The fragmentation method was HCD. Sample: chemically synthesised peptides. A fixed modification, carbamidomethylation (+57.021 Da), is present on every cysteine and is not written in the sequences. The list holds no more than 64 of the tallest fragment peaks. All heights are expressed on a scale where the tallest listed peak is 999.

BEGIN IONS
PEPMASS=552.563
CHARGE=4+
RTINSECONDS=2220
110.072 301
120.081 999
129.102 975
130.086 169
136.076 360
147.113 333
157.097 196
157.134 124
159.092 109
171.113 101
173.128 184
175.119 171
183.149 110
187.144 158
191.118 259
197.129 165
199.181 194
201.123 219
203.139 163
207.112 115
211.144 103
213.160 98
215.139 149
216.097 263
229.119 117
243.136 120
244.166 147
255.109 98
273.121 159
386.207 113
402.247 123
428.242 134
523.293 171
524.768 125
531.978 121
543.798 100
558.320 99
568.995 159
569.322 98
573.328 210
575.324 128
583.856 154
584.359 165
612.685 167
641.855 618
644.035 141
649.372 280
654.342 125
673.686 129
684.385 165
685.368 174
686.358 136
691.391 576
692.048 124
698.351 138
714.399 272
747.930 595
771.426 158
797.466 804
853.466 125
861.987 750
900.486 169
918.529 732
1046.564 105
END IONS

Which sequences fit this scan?
- VGSQLEVLVHVQDFQRKPK 0.99

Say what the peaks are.
H immonium 110.072; F immonium 120.081; a2 129.102; y1-NH3 130.086; y1 147.113; b2 157.097; int. EV-CO 201.123; int. VL 213.160; int. LE-CO 215.139; int. SQ 216.097; int. EV 229.119; int. LE 243.136; y2 244.166; int. GSQ-H2O 255.109; int. GSQ 273.121; y6++ 402.247; y10+++ 428.242; b10-NH3++ 523.293; y13+++ 531.978; y9++ 573.328; y15+++ 612.685; y10++ 641.855; y17+++ 684.385; y11++ 691.391; y12++ 747.930; y13++ 797.466; y14-NH3++ 853.466; y14++ 861.987; y7 918.529; y8 1046.564

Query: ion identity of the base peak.
Identity of m/z 120.081: F immonium - the immonium ion of phenylalanine.

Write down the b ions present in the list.
b2.

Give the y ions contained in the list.
y1, y2, y6, y7, y8, y9, y10, y11, y12, y13, y14, y15 and y17.